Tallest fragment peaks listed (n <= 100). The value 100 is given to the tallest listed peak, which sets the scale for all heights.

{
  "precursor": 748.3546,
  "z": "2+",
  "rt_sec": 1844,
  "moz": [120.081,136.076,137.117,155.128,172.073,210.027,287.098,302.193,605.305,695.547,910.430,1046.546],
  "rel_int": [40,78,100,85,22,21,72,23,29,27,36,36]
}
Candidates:
1) NGDYK[+8.0142]ETQYSFK[+8.0142] [99%]
Calculated mass: 1494.6962 Da
Precursor error: -1.0 ppm
Share of listed intensity explained: 91%
Backbone bonds with an ion: 6 of 11
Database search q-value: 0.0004
Measured neutral mass: 1494.695 Da
Peak assignments:
120.08  imm. F
136.08  imm. Y
137.12  y1-H2O
155.13  y1
172.07  b2
287.10  b3
302.19  y2
605.31  y9 2+
910.43  y7
1046.55  y8

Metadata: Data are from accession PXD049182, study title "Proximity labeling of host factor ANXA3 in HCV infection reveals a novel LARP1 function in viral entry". Recorded for this sample: organism: Homo sapiens; hepatitis C virus; strain: Huh7.5; material: cell lysate streptavidin pull-down; extract: biotinylated proteins, streptavidin enrichment, in-gel trypsin digest. Digestion of the proteins employed trypsin. Measured on Q Exactive (HCD).